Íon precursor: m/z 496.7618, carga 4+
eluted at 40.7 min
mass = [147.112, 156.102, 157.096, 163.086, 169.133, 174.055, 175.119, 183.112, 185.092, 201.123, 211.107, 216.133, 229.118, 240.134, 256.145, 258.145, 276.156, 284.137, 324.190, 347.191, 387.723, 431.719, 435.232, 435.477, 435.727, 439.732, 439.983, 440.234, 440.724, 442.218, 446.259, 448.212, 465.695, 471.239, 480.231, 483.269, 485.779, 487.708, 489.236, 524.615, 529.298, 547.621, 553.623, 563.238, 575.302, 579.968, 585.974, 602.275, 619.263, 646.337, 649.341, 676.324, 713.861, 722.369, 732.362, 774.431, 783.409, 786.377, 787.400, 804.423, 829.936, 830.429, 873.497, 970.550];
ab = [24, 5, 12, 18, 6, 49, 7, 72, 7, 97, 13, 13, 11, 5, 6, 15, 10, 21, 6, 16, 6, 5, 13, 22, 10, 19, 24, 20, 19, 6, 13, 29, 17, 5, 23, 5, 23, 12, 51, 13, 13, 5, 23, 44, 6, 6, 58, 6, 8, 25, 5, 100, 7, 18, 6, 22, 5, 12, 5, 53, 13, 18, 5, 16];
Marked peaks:
147.112,y1 +K
276.156,y2 +E
347.191,y3 +A
446.259,y4 +V
575.302,y5 +E
646.337,y6 +A
774.431,y7 +K
387.723,y7(2+)
873.497,y8 +V
970.550,y9 +P
485.779,y9(2+)
324.190,y9(3+)
529.298,y10(2+) +S
722.369,y13(2+) +EEQ
524.615,y14(3+) +K
829.936,y15(2+) +S
553.623,y15(3+)
585.974,y16(3+) +P
439.732,y16(4+)
229.118,b2 +EV
258.145,y2-18
649.341,y12-17(2+)
713.861,y13-17(2+)
211.107,b2-18
201.123,a2
439.983,y16(4+) 13C
440.234,y16(4+) 13C2
Likeliest peptide: EVPSKEEQSPVKAEVAEK (confidence 99%)
Chemical formula: C85H142N22O32 | Theoretical neutral mass: 1983.0161 Da | Precursor mass error: +1.0 ppm | Share of listed intensity explained: 42% | Species: Rattus norvegicus | Neutral mass: 1983.018 Da | Residues whose order the peaks leave open: E1-V2, E6-Q8

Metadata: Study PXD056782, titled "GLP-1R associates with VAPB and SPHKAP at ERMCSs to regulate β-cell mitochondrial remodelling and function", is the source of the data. The sample originates from Rattus norvegicus. The sample: material: beta cell line (insulinoma cells); extract: anti-FLAG co-immunoprecipitate, on-bead tryptic digest. The digest was prepared with trypsin. Peptides were fragmented with HCD and the spectra were recorded on Q Exactive.